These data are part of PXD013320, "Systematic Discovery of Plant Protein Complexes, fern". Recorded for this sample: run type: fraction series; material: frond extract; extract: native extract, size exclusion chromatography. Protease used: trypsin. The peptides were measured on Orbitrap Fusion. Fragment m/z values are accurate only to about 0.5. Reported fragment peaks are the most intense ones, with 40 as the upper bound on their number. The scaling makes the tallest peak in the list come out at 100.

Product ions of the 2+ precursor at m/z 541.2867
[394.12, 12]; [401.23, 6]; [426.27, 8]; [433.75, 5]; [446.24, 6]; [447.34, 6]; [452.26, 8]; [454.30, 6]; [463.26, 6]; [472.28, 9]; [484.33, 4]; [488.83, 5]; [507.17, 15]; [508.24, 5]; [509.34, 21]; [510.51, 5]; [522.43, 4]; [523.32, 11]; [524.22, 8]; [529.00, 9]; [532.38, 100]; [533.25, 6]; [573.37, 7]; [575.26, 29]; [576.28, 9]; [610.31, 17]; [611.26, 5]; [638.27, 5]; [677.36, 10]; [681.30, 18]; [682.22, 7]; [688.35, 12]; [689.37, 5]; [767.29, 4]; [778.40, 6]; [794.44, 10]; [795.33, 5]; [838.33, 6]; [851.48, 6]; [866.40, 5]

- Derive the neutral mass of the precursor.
  1080.559 Da, which is the difference m/z − 1.00728 multiplied by 2.

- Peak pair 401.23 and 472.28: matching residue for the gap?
  For a gap of 71.05, the match is alanine (A), with residue mass 71.04.

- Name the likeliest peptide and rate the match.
  STVLATGGYGR, 0.99

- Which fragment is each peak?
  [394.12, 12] ?; [401.23, 6] b4; [426.27, 8] ?; [433.75, 5] ?; [446.24, 6] ?; [447.34, 6] ?; [452.26, 8] y4; [454.30, 6] b5-H2O; [463.26, 6] ?; [472.28, 9] b5; [484.33, 4] ?; [488.83, 5] ?; [507.17, 15] ?; [508.24, 5] ?; [509.34, 21] y5; [510.51, 5] y5 isotope; [522.43, 4] ?; [523.32, 11] ?; [524.22, 8] ?; [529.00, 9] ?; [532.38, 100] p-H2O²⁺; [533.25, 6] ?; [573.37, 7] b6; [575.26, 29] ?; [576.28, 9] ?; [610.31, 17] y6; [611.26, 5] y6 isotope; [638.27, 5] ?; [677.36, 10] ?; [681.30, 18] y7; [682.22, 7] y7 isotope; [688.35, 12] ?; [689.37, 5] ?; [767.29, 4] ?; [778.40, 6] ?; [794.44, 10] y8; [795.33, 5] y8 isotope; [838.33, 6] ?; [851.48, 6] ?; [866.40, 5] ?

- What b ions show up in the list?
  b4, b5 and b6.

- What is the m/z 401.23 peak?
  The signal at m/z 401.23 is annotated b4: the first 4 residues (STVL), charge 1+.

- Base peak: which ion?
  The peak at m/z 532.38 is assigned to p-H2O²⁺, which represents the whole peptide after loss of water.